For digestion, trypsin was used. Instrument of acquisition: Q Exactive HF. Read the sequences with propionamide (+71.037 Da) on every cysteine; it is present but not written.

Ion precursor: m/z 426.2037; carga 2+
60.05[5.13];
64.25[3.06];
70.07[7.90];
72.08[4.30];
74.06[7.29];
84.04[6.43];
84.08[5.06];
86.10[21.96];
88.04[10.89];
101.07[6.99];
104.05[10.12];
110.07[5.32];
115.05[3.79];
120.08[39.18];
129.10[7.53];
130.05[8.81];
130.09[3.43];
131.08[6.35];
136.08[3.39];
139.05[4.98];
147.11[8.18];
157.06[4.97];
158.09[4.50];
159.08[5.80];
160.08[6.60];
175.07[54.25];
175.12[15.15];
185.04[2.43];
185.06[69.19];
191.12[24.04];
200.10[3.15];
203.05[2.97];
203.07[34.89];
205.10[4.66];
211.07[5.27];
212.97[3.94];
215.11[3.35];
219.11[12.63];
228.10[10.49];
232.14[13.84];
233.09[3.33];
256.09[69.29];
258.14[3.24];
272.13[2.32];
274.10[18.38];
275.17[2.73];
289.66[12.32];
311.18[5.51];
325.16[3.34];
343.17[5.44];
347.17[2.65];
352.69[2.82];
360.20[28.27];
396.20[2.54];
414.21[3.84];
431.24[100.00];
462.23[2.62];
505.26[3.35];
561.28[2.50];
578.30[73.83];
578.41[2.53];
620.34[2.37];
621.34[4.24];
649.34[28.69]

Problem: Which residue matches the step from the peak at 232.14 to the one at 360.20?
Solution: The match is glutamine (Q): gap 128.06, residue mass 128.06.

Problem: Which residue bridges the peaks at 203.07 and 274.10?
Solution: They sit 71.03 apart, and that matches alanine (A) (residue mass 71.04).

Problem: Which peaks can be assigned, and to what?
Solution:
y1 +R	175.12
y2 +G	232.14
y3 +Q	360.20
y4 +A	431.24
y5 +F	578.30
y5 2+	289.66
y6 +A	649.34
b2 +DS	203.07
b3 +A	274.10
y1-NH3	158.09
y2-NH3	215.11
y3-NH3	343.17
y4-NH3	414.21
b2-H2O	185.06
b3-H2O	256.09
a1	88.04
a2	175.07
int. SA-CO	131.08
int. SA	159.08
int. AF-CO	191.12
int. AQ	200.10
int. AF	219.11
int. FAQ	347.17
imm S	60.05
imm Q-NH3	84.04
imm Q	101.07
imm F	120.08

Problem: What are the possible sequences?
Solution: DSAFAQGR 99%

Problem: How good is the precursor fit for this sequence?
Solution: Referenced to the computed m/z of 426.2039, the error is -0.6 ppm.

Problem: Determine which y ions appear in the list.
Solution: y1, y2, y3, y4, y5 and y6.